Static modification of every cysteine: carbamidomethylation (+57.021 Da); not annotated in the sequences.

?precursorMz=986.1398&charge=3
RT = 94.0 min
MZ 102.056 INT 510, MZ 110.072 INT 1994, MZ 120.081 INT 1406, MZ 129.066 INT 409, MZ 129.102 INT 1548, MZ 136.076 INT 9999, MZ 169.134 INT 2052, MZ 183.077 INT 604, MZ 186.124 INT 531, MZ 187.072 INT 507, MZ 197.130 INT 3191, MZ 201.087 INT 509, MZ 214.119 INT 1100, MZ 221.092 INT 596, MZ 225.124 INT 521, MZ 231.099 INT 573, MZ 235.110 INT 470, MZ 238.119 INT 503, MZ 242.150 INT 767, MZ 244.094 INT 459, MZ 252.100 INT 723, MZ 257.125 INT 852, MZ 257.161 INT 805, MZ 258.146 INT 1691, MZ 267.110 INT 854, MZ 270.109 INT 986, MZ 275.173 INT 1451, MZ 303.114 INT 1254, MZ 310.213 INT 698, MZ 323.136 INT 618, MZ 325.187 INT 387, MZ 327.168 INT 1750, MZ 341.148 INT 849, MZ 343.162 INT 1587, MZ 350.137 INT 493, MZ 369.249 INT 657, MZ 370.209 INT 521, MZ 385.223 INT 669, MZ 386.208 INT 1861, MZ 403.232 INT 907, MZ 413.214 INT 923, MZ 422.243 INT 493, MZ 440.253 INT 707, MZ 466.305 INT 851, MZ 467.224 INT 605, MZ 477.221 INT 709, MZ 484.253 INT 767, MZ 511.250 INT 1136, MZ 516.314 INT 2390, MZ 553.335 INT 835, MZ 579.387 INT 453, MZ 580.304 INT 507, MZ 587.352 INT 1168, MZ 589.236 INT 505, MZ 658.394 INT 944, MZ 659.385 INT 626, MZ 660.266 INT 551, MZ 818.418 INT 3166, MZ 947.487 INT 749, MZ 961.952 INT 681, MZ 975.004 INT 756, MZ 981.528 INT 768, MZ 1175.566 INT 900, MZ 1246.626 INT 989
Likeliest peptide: EASAPSAALLTEYADGYADEICAALQQK
Est. probability: 90%
Mods: only the fixed ones; Molecular formula: C127H198N32O47S; Precursor mass error: +5.7 ppm; Matched intensity: 63%; Cleavages seen: 9 of 27; Protein: Bacterial surface antigen (D15) domain-containing protein (HMPREF9195_01958, A0AA87NLP9); Location: 44-71; Order taken from the database: E1-A2, S3-Y17, D19-I21, Q27-K28
Peak annotations:
y2 275.17
y3 403.23
y4 516.31
y5 587.35
y6 658.39
y7 818.42
y10 1175.57
y11 1246.63
b2 201.09
y1-H2O 129.10
y2-H2O 257.16
y2-NH3 258.15
y3-H2O 385.22
y3-NH3 386.21
b2-H2O 183.08
b3-H2O 270.11
b4-H2O 341.15
a1 102.06
internal AD 187.07
internal GY 221.09
internal TE 231.10
internal YA 235.11
internal LQ 242.15
internal ADG 244.09
internal QQ 257.13
internal CAA 303.11
internal ASAP 327.17
internal SAPS 343.16
internal YAD 350.14
internal AALL 369.25
internal LQQ 370.21
internal PSAAL 440.25
internal PSAALL 553.34
imm Y 136.08

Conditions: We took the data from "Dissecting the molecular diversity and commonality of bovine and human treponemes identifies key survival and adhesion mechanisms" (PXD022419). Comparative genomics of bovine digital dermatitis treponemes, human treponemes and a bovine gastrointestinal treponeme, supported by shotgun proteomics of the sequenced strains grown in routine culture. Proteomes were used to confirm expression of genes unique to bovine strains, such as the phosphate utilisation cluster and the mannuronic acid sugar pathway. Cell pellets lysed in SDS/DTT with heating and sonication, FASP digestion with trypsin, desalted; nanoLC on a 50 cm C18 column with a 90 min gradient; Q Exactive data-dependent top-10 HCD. The sample: organism: Treponema sp. T19; material: cell pellet. Protease used: trypsin. Instrument used: Q Exactive.